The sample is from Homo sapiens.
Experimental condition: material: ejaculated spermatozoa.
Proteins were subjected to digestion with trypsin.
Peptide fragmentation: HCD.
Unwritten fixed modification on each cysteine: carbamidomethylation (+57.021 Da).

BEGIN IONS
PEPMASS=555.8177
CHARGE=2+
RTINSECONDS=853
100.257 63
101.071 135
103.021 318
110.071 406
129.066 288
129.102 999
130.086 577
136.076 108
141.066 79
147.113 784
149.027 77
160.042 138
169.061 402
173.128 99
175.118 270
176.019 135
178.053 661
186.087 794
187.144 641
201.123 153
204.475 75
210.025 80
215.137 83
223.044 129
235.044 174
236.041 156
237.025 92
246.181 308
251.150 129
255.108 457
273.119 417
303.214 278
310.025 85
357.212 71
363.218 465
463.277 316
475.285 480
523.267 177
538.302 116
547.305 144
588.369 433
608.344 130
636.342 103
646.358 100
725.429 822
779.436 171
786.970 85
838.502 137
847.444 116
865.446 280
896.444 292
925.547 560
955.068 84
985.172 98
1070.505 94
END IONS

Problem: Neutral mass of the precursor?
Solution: 1109.621 Da, which is the difference m/z − 1.00728 multiplied by 2.

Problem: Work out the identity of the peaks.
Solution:
* 101.07 = imm(Q)
* 110.07 = imm(H)
* 129.10 = y1-H2O
* 130.09 = y1-NH3
* 147.11 = y1
* 169.06 = b2-NH3
* 173.13 = internal-SL-CO
* 186.09 = b2
* 187.14 = internal-LT-CO
* 201.12 = internal-SL
* 215.14 = internal-LT
* 246.18 = y2
* 251.15 = internal-LH
* 255.11 = b3-H2O
* 273.12 = b3
* 357.21 = y3-NH3
* 363.22 = y6(2+)
* 463.28 = y8(2+)
* 475.29 = y4
* 523.27 = b5
* 547.31 = precursor-NH3(2+)
* 588.37 = y5
* 636.34 = b6
* 725.43 = y6
* 838.50 = y7
* 847.44 = b8-H2O
* 865.45 = b8
* 925.55 = y8

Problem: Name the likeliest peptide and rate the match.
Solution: GQSLHLTQVK [near certain]

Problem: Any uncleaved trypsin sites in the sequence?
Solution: None were missed.

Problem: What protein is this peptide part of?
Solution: Spermatogenesis-associated protein 31D3 (SPATA31D3, P0C874), residues 567 to 576 (other genes whose proteins hold it: 1).

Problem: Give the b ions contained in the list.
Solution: b2, b3, b5, b6 and b8.